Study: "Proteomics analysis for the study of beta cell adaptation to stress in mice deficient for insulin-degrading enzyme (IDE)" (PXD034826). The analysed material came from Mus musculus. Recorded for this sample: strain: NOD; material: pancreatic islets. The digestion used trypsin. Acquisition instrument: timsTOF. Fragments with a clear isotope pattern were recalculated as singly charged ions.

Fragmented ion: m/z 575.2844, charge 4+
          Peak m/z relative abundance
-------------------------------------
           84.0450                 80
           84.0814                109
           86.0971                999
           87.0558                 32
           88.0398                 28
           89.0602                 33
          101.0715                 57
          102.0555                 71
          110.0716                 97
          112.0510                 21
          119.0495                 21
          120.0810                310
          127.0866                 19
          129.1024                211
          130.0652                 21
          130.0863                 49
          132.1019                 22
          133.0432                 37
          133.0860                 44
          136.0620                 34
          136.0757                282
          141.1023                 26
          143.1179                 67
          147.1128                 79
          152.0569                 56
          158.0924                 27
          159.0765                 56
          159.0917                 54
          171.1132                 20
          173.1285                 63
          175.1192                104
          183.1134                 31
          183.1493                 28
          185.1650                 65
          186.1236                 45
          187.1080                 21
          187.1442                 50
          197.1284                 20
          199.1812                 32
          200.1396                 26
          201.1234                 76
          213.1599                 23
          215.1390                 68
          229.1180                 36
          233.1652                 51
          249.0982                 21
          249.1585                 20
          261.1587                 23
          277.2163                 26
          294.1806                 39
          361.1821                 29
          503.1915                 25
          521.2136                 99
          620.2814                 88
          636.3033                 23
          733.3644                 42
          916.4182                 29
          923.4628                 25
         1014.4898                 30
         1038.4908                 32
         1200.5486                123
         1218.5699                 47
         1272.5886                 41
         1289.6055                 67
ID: QHLC[Carbamidomethyl]GSHLVE[Carbamidomethyl]ALYLVC[Carbamidomethyl]GER
Confidence: 30%
Next best: QHLC[Carbamidomethyl]GSH[Carbamidomethyl]LVEALYLVC[Carbamidomethyl]GER, probability 5%; other, probability 65%
These differ only in where the modification sits.
Precursor neutral mass: 2297.108 Da
Matched peaks under the best match:
imm(E-H2O): 84.0450
imm(L/I): 86.0971
a_1: 101.0715
imm(E): 102.0555
imm(H): 110.0716
imm(C(cam)): 133.0432
imm(Y): 136.0757
y_1-NH3: 158.0924
y_1: 175.1192
LV-CO internal: 185.1650
LV internal: 213.1599
b_2-NH3: 249.0982
y_3: 361.1821
y_4: 521.2136
y_5: 620.2814
b_11-H2O^2: 636.3033
y_6: 733.3644
b_9-H2O: 1014.4898
b_10-H2O: 1200.5486
b_10: 1218.5699
b_11-NH3: 1272.5886
b_11: 1289.6055